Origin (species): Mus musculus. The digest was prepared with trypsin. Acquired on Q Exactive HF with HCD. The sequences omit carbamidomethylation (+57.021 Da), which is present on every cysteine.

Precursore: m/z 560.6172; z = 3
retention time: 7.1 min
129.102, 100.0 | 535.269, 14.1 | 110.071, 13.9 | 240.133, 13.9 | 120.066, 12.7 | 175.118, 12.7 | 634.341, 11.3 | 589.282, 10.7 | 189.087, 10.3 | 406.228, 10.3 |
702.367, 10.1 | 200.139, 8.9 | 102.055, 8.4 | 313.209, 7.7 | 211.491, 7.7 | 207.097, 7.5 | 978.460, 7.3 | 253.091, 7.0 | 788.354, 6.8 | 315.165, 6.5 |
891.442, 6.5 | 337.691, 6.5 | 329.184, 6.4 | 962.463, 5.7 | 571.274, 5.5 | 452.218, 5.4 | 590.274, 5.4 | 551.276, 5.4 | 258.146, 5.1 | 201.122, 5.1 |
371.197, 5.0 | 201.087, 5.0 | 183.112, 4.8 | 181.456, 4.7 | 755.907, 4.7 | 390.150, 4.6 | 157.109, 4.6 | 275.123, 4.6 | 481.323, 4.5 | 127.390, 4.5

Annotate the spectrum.
  102.06 y1-H2O
  110.07 imm(H)
  120.07 y1
  183.11 b2-NH3
  189.09 y2-H2O
  200.14 b2
  207.10 y2
  240.13 ISG-H2O internal
  258.15 ISG internal
  315.17 b3
  390.15 DHH internal
  406.23 y4
  452.22 b4
  535.27 y5
  571.27 b5-H2O
  589.28 b5
  634.34 y6
  702.37 b6
  891.44 y9
  978.46 y10

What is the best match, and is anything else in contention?
AKDHHISGAEVEKAST, 99%

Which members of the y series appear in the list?
y1, y2, y4, y5, y6, y9 and y10.